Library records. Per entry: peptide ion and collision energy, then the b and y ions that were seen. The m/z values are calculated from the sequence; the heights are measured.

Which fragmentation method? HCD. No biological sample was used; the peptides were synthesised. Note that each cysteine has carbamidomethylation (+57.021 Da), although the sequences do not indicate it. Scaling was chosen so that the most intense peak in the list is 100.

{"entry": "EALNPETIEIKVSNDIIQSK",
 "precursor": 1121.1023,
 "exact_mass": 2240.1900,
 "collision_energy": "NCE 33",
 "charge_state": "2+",
 "ions": [[147.113, 8, "y1"], [201.087, 83, "b2"], [234.145, 51, "y2"], [314.171, 38, "b3"], [362.203, 60, "y3"], [428.214, 35, "b4"], [475.287, 47, "y4"], [525.267, 8, "b5"], [588.372, 14, "y5"], [755.357, 12, "b7"], [868.441, 8, "b8"], [904.473, 58, "y8"], [907.499, 100, "y16^2"], [964.520, 14, "y17^2"], [997.484, 14, "b9"], [1003.542, 56, "y9"], [1004.534, 30, "b18^2"], [1131.637, 68, "y10"], [1244.721, 47, "y11"], [1373.763, 35, "y12"], [1486.848, 11, "y13"]]}

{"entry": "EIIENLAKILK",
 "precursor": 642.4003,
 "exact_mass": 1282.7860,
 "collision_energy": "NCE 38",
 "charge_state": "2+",
 "ions": [[147.113, 34, "y1"], [243.134, 100, "b2"], [260.197, 29, "y2"], [343.252, 2, "y6^2"], [356.218, 8, "b3"], [373.281, 16, "y3"], [400.274, 2, "y7^2"], [464.795, 6, "y8^2"], [485.261, 4, "b4"], [501.376, 23, "y4"], [521.337, 7, "y9^2"], [572.413, 27, "y5"], [599.304, 6, "b5"], [685.497, 15, "y6"], [712.388, 5, "b6"], [799.540, 39, "y7"], [928.583, 53, "y8"], [1024.604, 9, "b9"], [1041.667, 32, "y9"]]}

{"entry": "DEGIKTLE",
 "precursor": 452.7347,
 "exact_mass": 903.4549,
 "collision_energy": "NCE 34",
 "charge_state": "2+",
 "ions": [[148.060, 100, "y1"], [245.077, 76, "b2"], [261.145, 15, "y2"], [302.098, 42, "b3"], [362.192, 4, "y3"], [415.182, 7, "b4"], [490.287, 48, "y4"], [543.277, 3, "b5"], [603.371, 7, "y5"], [644.325, 22, "b6"], [660.393, 60, "y6"], [757.409, 6, "b7"]]}

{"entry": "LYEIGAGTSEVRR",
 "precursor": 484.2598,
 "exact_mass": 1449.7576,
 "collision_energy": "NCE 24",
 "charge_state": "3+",
 "ions": [[175.119, 1, "y1"], [215.648, 1, "y3^2"], [277.155, 12, "b2"], [323.685, 1, "y5^2"], [374.209, 1, "y6^2"], [402.720, 2, "y7^2"], [406.197, 7, "b3"], [430.288, 1, "y3"], [438.238, 2, "y8^2"], [466.749, 29, "y9^2"], [519.281, 1, "b4"], [523.291, 30, "y10^2"], [576.303, 1, "b5"], [587.812, 100, "y11^2"], [646.363, 1, "y5"], [647.340, 1, "b6"], [669.344, 28, "y12^2"], [804.432, 1, "y7"], [932.491, 1, "y9"]]}